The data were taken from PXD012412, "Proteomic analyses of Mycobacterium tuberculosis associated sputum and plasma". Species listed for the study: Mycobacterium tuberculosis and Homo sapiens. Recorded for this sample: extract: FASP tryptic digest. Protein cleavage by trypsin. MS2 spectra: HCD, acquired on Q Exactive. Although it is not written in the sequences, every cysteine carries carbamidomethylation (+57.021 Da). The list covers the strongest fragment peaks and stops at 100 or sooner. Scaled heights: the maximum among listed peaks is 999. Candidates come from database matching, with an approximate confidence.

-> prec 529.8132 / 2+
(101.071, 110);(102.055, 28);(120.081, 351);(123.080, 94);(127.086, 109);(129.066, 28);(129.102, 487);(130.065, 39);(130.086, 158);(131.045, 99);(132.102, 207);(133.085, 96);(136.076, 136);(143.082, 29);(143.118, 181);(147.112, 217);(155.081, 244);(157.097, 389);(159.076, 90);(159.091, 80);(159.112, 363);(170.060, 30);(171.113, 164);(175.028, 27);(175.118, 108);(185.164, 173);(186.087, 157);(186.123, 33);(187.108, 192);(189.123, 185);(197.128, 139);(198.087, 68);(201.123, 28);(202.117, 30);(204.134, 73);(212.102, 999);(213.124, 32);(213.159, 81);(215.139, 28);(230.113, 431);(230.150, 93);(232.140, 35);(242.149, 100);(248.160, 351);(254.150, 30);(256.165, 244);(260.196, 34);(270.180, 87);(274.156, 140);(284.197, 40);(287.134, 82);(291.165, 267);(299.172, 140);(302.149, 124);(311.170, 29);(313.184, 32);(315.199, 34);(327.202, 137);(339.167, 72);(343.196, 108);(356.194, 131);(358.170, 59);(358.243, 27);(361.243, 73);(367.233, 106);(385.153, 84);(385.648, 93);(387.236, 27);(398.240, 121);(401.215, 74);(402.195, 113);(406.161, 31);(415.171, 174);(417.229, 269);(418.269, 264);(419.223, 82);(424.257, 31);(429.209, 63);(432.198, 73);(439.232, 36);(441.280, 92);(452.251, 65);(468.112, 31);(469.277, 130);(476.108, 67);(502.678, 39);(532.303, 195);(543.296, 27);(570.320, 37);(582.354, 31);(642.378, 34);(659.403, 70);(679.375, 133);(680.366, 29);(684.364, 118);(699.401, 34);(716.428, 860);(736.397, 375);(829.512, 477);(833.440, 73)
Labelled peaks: 147.112 = y1 +K, 248.160 = y2 +T, 361.243 = y3 +I, 418.269 = y4 +G, 659.403 = y6 +QL, 716.428 = y7 +G, 829.512 = y8 +L, 131.045 = b1 +[+43.0058]-S, 230.113 = b2 +V, 343.196 = b3 +L, 129.102 = y1-18, 130.086 = y1-17, 230.150 = y2-18, 642.378 = y6-17, 699.401 = y7-17, 212.102 = b2-18, 680.366 = b7-18, 202.117 = a2, 315.199 = a3, 270.180 = int(VLG), 284.197 = int(LGI), 299.172 = int(LGQ), 356.194 = int(GQLG), 398.240 = int(VLGQ), 101.071 = Imm-Q
Putative IDs:
1. [+43.0058]-SVLGQLGITK | 90%
PTMs: carbamylation on the N-terminus; Monoisotopic mass: 1057.6132 Da; Explained intensity: 40%; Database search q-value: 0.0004; Neutral mass: 1057.612 Da; Order not fixed by the main ion series: Q5-L6